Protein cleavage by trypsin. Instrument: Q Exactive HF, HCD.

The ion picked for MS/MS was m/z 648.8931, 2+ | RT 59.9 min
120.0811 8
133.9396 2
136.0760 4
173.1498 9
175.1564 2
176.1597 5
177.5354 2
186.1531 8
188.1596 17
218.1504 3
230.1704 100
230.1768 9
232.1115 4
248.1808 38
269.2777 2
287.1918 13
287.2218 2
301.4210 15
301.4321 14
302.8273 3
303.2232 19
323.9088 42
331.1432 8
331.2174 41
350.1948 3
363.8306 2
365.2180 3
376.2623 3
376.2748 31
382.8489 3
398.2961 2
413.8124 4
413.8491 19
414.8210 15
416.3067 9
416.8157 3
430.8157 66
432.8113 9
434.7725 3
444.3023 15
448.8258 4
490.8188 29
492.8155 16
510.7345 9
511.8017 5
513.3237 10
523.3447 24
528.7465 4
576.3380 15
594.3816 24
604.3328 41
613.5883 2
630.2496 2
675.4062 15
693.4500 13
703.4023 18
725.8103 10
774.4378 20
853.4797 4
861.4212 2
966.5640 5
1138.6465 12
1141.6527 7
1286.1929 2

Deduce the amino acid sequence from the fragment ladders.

Precursor neutral mass is 1295.772 Da (m/z 648.8931, charge state 2+).

y-ion ladder, read starting at the C-terminus, from H2O plus a proton (19.018):
y1 376.2748: +357.2570 = K(+229.16)
y2 523.3447: +147.0699 = F
y3 594.3816: +71.0369 = A
y4 693.4500: +99.0684 = V
y5 853.4797: +160.0297 = C(+57.02)
y6 966.5640: +113.0843 = L/I
Subtracting the last y ion from MH+: 330.21 = T with the terminal +229.16

Start at 1.007 (a proton) and follow the b series from the N-terminus:
b1 331.2174: +330.2101 = T with the terminal +229.16
b2 444.3023: +113.0849 = L/I
b3 604.3328: +160.0305 = C(+57.02)
b4 703.4023: +99.0695 = V
b5 774.4378: +71.0355 = A
The last b ion falls 504.33 short of MH+ minus water, which corresponds to a gap (could be F + K(+229.16), in either order)

The match is the peptide [+229.1629]-TLC[+57.0215]VAFK[+229.1629]. Its calculated mass is 1295.768 Da. Note that the steps do not separate L from I.

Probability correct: 0.99
Interpreted peaks: cleaved tag = 230.1704 | b3 = 604.3328 | b1 = 331.2174 | y1 = 376.2748 | y2 = 523.3447 | y3 = 594.3816 | b5 = 774.4378 | a1 = 303.2232 | b4 = 703.4023 | b2 = 444.3023 | a3 = 576.3380 | a4 = 675.4062 | y4 = 693.4500 | a2 = 416.3067 | int. C[+57.0215]VA = 331.1432 | F immonium = 120.0811 | y6 = 966.5640 | y5 = 853.4797